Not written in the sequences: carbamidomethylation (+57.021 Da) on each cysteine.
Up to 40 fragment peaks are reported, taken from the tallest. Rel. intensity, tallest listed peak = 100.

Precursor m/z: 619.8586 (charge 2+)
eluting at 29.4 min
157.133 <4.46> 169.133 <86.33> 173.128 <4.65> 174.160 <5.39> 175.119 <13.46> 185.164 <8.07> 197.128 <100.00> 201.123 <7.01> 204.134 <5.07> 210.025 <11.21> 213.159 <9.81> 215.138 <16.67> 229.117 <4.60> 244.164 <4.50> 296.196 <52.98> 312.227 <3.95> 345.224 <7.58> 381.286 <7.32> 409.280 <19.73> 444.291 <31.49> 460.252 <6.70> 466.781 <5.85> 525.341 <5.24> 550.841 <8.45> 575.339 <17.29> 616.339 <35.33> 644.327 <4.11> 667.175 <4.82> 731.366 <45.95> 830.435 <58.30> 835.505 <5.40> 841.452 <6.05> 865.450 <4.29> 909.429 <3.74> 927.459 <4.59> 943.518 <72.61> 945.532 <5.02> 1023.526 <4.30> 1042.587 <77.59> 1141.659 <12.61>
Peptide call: PVVLVDGDGIVR, probability 99%
Chemical formula: C55H95N15O17
Precursor mass error: -0.3 ppm
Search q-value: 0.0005
Protein match: Photosystem II CP47 reaction center protein (psbB, Q3C1K3)
Precursor neutral mass: 1237.703 Da
Order not fixed by the main ion series: G7-D8, G9-V11
Assigned peaks: {"y1": 175.119, "y4": 444.291, "y6": 616.339, "y7": 731.366, "y8": 830.435, "y9": 943.518, "y10": 1042.587, "y11": 1141.659, "b2": 197.128, "b3": 296.196, "b4": 409.280, "a2": 169.133, "a4": 381.286, "internal VL-CO": 185.164, "internal VL": 213.159, "internal VVL": 312.227}

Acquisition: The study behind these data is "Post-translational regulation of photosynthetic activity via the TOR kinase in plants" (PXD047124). Organism(s): Nicotiana benthamiana. The protease here was trypsin. MS/MS on Q Exactive, fragmentation by HCD.